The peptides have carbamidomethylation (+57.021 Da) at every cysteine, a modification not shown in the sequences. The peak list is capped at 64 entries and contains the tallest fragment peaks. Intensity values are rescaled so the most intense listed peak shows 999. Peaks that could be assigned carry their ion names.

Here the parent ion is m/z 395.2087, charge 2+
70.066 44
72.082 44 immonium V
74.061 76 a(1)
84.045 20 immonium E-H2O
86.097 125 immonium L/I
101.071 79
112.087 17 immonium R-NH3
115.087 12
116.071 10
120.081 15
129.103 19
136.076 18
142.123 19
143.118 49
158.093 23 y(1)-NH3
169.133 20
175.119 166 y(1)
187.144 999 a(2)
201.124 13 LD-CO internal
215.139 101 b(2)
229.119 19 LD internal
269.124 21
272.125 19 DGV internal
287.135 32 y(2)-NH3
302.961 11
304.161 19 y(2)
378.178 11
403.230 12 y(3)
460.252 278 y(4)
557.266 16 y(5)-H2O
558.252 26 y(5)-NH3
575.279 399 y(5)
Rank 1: TLDGVER
Estimated confidence: 99%
Other candidates: none found
Error: +0.0 ppm | Intensity explained: 88% | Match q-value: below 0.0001 | Protein: Phenylalanine--tRNA ligase beta subunit (pheT, Q0RFA4) | Observed mass: 788.403 Da | Order not shown by the fragments: T1-L2

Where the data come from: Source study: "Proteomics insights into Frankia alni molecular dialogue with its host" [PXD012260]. Sample species: Frankia alni ACN14a. Sample details: strain: ACN14a. Digestion was done with trypsin. Instrument | Q Exactive.